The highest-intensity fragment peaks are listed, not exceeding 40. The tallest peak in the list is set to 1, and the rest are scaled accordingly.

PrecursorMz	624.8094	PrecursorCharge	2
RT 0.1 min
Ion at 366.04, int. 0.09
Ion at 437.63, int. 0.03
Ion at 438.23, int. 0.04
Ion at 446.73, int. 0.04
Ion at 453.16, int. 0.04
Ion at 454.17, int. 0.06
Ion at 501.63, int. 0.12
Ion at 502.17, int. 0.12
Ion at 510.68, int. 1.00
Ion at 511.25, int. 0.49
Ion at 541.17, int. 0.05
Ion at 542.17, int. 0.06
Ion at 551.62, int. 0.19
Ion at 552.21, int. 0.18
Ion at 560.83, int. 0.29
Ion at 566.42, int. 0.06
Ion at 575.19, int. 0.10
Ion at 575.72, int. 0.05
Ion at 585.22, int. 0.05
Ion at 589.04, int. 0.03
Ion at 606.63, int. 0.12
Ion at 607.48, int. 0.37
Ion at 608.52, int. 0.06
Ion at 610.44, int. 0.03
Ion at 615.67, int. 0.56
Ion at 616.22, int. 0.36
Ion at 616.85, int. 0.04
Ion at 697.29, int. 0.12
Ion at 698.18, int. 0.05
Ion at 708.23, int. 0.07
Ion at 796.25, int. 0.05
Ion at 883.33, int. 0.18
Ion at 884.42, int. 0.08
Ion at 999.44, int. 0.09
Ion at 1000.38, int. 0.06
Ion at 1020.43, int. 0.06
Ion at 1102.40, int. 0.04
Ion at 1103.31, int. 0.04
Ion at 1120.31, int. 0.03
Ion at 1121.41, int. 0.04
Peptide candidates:
1. VEHSVRYQCK (99%)
Chemical formula: C53H85N17O16S; Monoisotopic mass: 1247.6081 Da; Bond coverage: 8 of 9; Species: Homo sapiens
Identified fragments:
541.17 y4
697.29 y5 +R
796.25 y6 +V
883.33 y7 +S
1020.43 y8 +H
510.68 y8 2+
575.19 y9 2+ +E
366.04 b3 +VEH
453.16 b4 +S
552.21 b5 +V
708.23 b6 +R
999.44 b8 +YQ
1102.40 b9 +C
551.62 b9 2+
501.63 y8-H2O 2+
615.67 precursor-H2O 2+
698.18 y5 iso1
884.42 y7 iso1
1000.38 b8 iso1

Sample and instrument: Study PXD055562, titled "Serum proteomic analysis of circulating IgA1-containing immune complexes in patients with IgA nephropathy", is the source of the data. Material from Homo sapiens was analysed. The enzyme used for digestion was trypsin. The mass spectrometer was LTQ Orbitrap Velos. Fragments were measured at unit resolution, so match them within 0.5 m/z.